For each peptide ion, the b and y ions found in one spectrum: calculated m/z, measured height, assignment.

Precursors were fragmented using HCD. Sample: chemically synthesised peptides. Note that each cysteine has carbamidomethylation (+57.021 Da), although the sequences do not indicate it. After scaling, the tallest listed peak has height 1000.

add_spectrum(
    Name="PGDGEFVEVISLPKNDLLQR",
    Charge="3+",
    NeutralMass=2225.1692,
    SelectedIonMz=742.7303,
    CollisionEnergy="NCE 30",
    peakList=[(155.08,30,"b2"),(175.12,80,"y1"),(270.11,30,"b3"),(303.18,30,"y2"),(416.26,40,"y3"),(456.17,70,"b5"),(492.29,1000,"y8^2"),(529.35,70,"y4"),(548.83,180,"y9^2"),(603.24,80,"b6"),(644.37,90,"y5"),(702.31,90,"b7"),(831.35,370,"b8"),(886.51,70,"y7"),(930.42,330,"b9"),(983.56,950,"y8"),(1043.50,80,"b10"),(1096.65,70,"y9"),(1130.54,110,"b11"),(1183.68,210,"y10"),(1296.76,60,"y11")]
)

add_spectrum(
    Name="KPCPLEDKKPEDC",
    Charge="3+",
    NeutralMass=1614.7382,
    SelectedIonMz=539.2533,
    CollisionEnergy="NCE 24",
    peakList=[(179.05,667,"y1"),(388.68,333,"y6^2"),(446.20,667,"y7^2"),(719.36,1000,"b12^2"),(744.33,1000,"y12^2")]
)

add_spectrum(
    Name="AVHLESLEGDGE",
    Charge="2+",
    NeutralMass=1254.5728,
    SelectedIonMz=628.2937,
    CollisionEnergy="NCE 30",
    peakList=[(148.06,520,"y1"),(171.11,40,"b2"),(205.08,1000,"y2"),(308.17,510,"b3"),(320.11,90,"y3"),(375.71,20,"b7^2"),(377.13,140,"y4"),(421.26,310,"b4"),(440.23,50,"b8^2"),(506.17,90,"y5"),(550.30,510,"b5"),(637.33,430,"b6"),(750.41,280,"b7"),(879.46,470,"b8"),(936.48,170,"b9"),(1051.51,340,"b10"),(1108.53,150,"b11")]
)

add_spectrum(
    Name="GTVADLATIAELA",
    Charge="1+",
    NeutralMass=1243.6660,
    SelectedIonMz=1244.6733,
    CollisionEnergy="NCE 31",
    peakList=[(203.14,113,"y2"),(329.18,302,"b4"),(444.21,434,"b5"),(557.29,679,"b6"),(628.33,1000,"b7"),(729.38,585,"b8"),(842.46,245,"b9")]
)

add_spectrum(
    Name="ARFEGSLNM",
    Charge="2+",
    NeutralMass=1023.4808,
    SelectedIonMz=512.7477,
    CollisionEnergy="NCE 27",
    peakList=[(150.06,462,"y1"),(264.10,365,"y2"),(324.66,32,"b6^2"),(375.21,32,"b3"),(377.19,21,"y3"),(381.20,21,"b7^2"),(438.22,54,"b8^2"),(504.26,183,"b4"),(561.28,97,"b5"),(648.31,828,"b6"),(761.39,1000,"b7"),(875.44,731,"b8")]
)

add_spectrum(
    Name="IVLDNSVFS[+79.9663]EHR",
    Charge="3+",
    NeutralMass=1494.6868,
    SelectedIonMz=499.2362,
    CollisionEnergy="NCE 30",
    peakList=[(175.12,630,"y1"),(213.16,1000,"b2"),(312.18,330,"y2"),(528.22,330,"y8^2"),(585.73,160,"y9^2"),(608.22,210,"y4"),(642.27,230,"y10^2"),(691.81,100,"y11^2"),(755.29,270,"y5"),(854.36,100,"y6"),(941.39,150,"y7")]
)

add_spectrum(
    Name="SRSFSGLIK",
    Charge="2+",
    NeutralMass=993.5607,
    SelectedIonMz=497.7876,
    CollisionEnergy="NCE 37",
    peakList=[(147.11,590,"y1"),(244.14,40,"b2"),(260.20,180,"y2"),(311.65,10,"b6^2"),(331.17,20,"b3"),(430.30,10,"y4"),(478.24,20,"b4"),(517.33,20,"y5"),(565.27,30,"b5"),(622.29,800,"b6"),(735.38,1000,"b7"),(751.43,40,"y7"),(848.46,110,"b8")]
)

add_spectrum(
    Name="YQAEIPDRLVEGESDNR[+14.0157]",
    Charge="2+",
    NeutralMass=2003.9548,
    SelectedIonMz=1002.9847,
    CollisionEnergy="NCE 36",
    peakList=[(189.13,230,"y1"),(292.13,370,"b2"),(303.18,1000,"y2"),(363.17,100,"b3"),(492.21,90,"b4"),(505.24,70,"y4"),(594.80,510,"y10^2"),(691.30,170,"y6"),(700.84,160,"y12^2"),(757.38,430,"y13^2"),(820.34,60,"y7"),(919.41,80,"y8"),(1032.50,70,"y9"),(1314.67,90,"b11"),(1702.79,320,"b15")]
)

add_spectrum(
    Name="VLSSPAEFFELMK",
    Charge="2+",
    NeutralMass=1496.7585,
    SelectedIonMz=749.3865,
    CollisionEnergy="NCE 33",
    peakList=[(147.11,140,"y1"),(213.16,1000,"b2"),(278.15,130,"y2"),(300.19,200,"b3"),(387.22,30,"b4"),(391.24,140,"y3"),(520.28,220,"y4"),(556.28,710,"y9^2"),(599.79,120,"y10^2"),(667.35,200,"y5"),(814.42,300,"y6"),(943.46,270,"y7"),(1014.50,250,"y8"),(1111.55,980,"y9"),(1198.58,260,"y10"),(1285.61,950,"y11"),(1398.70,50,"y12")]
)

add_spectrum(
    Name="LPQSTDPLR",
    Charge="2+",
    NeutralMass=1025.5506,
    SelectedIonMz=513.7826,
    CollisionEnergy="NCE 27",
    peakList=[(175.12,20,"y1"),(211.14,60,"b2"),(339.20,20,"b3"),(385.26,250,"y3"),(408.71,30,"y7^2"),(426.23,10,"b4"),(457.24,1000,"y8^2"),(500.28,20,"y4"),(601.33,30,"y5"),(642.31,50,"b6"),(688.36,130,"y6"),(816.42,100,"y7"),(913.47,30,"y8")]
)

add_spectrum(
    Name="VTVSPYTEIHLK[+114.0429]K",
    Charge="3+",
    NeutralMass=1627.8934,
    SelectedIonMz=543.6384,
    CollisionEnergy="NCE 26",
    peakList=[(147.11,40,"y1"),(201.12,280,"b2"),(387.22,30,"b4"),(389.25,30,"y2"),(491.79,20,"y7^2"),(502.33,50,"y3"),(573.32,60,"y8^2"),(621.85,1000,"y9^2"),(639.39,70,"y4"),(665.36,830,"y10^2"),(714.90,600,"y11^2"),(752.48,40,"y5"),(765.42,270,"y12^2"),(881.52,40,"y6"),(982.57,90,"y7"),(1145.63,20,"y8"),(1242.68,50,"y9"),(1329.72,20,"y10")]
)

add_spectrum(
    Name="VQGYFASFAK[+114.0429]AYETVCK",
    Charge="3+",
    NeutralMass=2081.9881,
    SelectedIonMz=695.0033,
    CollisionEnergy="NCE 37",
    peakList=[(136.08,370,"immonium Y"),(147.11,170,"y1"),(228.13,380,"b2"),(285.16,190,"b3"),(307.14,1000,"y2"),(406.21,190,"y3"),(448.22,40,"b4"),(507.26,380,"y4"),(556.77,60,"y8^2"),(592.29,30,"y9^2"),(595.29,20,"b5"),(636.30,320,"y5"),(665.83,20,"y10^2"),(666.32,20,"b6"),(709.34,30,"y11^2"),(799.37,420,"y6"),(870.40,510,"y7"),(1112.54,180,"y8"),(1183.58,160,"y9"),(1330.65,80,"y10"),(1417.68,90,"y11"),(1488.72,40,"y12")]
)